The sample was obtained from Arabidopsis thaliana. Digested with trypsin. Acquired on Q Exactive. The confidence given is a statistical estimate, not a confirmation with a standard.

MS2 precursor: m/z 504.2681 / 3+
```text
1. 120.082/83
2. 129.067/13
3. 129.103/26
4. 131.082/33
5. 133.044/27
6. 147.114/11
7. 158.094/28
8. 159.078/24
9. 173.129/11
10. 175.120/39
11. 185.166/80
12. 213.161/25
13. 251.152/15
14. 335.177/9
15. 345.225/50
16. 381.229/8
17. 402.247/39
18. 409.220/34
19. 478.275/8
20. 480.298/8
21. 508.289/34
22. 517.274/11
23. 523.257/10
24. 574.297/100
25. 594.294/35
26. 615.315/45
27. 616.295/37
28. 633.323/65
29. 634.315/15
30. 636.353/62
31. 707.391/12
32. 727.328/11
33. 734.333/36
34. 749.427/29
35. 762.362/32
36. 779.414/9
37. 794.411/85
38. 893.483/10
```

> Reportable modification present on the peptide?
Yes, it is modified: carbamidomethylation on C10.

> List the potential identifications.
- SALHVQLEQC(cam)GLR, high

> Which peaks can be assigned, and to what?
633.323: y5+, 636.353: b6+, 345.225: y3+, 175.120: y1+, 616.295: y5-NH3+, 409.220: b4+, 508.289: b5+, 131.082: a2+, 762.362: y6+, 749.427: b7+, 158.094: y1-NH3+, 133.044: imm(C(cam)), 159.078: b2+, 381.229: a4+, 480.298: a5+

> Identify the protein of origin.
Glutamyl-tRNA reductase-binding protein, chloroplastic (GLUTRBP, Q9LU39), residues 115 to 127; the same sequence is also encoded elsewhere (other genes: 2).

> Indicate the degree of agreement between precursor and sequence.
A theoretical m/z of 504.2647 puts the error at +6.8 ppm.